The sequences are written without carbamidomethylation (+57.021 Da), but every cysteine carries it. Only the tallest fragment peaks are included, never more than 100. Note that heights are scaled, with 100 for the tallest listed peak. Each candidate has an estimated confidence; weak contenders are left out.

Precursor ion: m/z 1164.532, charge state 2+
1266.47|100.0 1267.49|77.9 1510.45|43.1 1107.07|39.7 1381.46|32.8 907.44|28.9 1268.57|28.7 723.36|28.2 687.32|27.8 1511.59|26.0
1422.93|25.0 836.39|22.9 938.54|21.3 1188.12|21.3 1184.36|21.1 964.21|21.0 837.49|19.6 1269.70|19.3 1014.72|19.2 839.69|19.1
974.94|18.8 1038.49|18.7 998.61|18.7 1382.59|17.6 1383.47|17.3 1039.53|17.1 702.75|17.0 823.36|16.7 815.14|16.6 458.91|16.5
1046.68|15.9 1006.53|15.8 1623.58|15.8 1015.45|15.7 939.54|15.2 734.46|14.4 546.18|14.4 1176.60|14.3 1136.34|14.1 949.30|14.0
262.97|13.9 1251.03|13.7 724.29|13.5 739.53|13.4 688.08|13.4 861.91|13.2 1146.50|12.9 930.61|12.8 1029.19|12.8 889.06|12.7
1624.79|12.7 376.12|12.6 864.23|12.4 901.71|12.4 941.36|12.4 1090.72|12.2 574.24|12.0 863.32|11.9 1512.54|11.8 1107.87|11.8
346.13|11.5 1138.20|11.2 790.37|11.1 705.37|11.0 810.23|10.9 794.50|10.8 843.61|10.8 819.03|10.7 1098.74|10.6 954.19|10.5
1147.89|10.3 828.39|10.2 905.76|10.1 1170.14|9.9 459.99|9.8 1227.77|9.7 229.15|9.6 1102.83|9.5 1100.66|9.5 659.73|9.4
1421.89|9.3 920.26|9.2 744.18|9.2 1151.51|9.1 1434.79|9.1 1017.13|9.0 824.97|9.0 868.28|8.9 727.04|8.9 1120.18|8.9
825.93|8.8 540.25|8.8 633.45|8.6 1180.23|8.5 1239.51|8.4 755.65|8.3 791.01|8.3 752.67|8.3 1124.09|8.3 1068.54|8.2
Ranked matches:
#1 IDIDM[+15.9949]TIEDPMMALSDQFAR - secure
Modifications: oxidation on M5
Chemical formula: C98H158N24O35S3
Backbone bonds with an ion: 9 of 19
Precursor neutral mass: 2327.049 Da
Residues whose order the peaks leave open: I1-D2, I3-T6, P10-M11, S15-R20
Peak assignments: [(229.15, "b2"), (687.32, "b6-H2O"), (705.37, "b6"), (723.36, "y6"), (724.29, "y6 13C"), (790.37, "a7"), (836.39, "y7"), (907.44, "y8"), (1038.49, "y9"), (1151.51, "y10-H2O"), (1266.47, "y11"), (1267.49, "y11 13C"), (1381.46, "y12"), (1382.59, "y12 13C"), (1510.45, "y13"), (1511.59, "y13 13C"), (1623.58, "y14")]

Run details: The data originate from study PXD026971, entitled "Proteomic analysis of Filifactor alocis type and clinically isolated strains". The sample originates from Filifactor alocis. The study compares the whole proteomes of a Filifactor alocis reference strain and nine clinical oral isolates by label-free quantification, in triplicate cultures per strain. Strains carrying the RTX toxin gene ftxA are compared with strains lacking it. Recorded for this sample: material: cells; medium: fastidious anaerobe agar; time: 3 days; extract: tryptic digest (PreOmics iST). The peptides result from digestion with trypsin. The mass spectrometer used was Orbitrap Fusion, with HCD as the fragmentation method. The fragment scans are low resolution (about ±0.5 m/z).